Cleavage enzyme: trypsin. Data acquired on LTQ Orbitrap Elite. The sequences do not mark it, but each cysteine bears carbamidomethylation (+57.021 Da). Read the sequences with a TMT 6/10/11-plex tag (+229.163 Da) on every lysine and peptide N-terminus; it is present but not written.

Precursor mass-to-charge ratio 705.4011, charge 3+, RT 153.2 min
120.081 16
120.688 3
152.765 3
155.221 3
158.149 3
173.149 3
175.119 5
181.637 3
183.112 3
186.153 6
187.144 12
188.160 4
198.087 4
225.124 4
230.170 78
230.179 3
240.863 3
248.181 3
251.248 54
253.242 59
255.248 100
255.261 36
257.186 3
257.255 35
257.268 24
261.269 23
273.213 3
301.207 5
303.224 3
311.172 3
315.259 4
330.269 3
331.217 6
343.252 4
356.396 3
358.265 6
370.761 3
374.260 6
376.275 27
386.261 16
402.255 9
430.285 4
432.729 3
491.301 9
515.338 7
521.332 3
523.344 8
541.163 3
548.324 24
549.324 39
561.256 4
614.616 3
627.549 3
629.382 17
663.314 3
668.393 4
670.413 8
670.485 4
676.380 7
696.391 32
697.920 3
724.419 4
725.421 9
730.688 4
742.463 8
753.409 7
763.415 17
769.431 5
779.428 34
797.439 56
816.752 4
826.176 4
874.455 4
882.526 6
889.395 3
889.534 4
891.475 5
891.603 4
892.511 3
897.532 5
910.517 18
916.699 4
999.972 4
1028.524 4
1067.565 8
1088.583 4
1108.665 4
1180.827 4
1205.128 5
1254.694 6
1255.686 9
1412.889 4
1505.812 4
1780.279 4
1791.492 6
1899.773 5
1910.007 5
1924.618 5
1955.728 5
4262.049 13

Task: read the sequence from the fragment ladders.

The uncharged mass of the precursor at m/z 705.4011 (3+) is 2113.181 Da.

Here is the y series, read from the C-terminus and starting from water plus a proton (19.018):
y1 376.275: +357.257 = K(+229.16)
y2 491.301: +115.026 = D
y3 548.324: +57.023 = G
y4 676.380: +128.056 = Q
y5 763.415: +87.035 = S
y6 891.475: +128.060 = Q
From the last y ion to the whole peptide (MH+): 1222.71 = a stretch that the mass alone does not identify

Stepping through the b ions from the N-terminus, beginning from a proton (1.007):
b 386.261: +385.254 = perhaps R, or G + V, after taking off the terminal +229.16 (order unknown)
b 549.324: +163.063 = Y
b 696.391: +147.067 = F
b 797.439: +101.048 = T
b 910.517: +113.078 = L/I

b 910.517 plus y 891.475 differs from the neutral mass plus two protons by 313.20 = a stretch that the mass alone does not identify

Partial sequence: <gap 385.254>YFTL<gap 313.20>QSQGDK. L is written for L/I.

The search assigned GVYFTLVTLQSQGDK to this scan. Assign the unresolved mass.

385.254: [TMT6plex]-GV, 385.253 by calculation
313.20: VTL, 313.200 by calculation
Its calculated mass is 2113.183 Da, and the precursor gives 2113.181.

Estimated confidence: 99%
Interpreted peaks: 376.275: y1; 491.301: y2; 548.324: y3; 676.380: y4; 763.415: y5; 891.475: y6; 386.261: b2; 549.324: b3; 696.391: b4; 797.439: b5; 910.517: b6; 1088.583: y8-NH3; 779.428: b5-H2O; 892.511: b6-H2O; 358.265: a2; 521.332: a3; 668.393: a4; 882.526: a6; 120.081: F immonium; 230.170: whole tag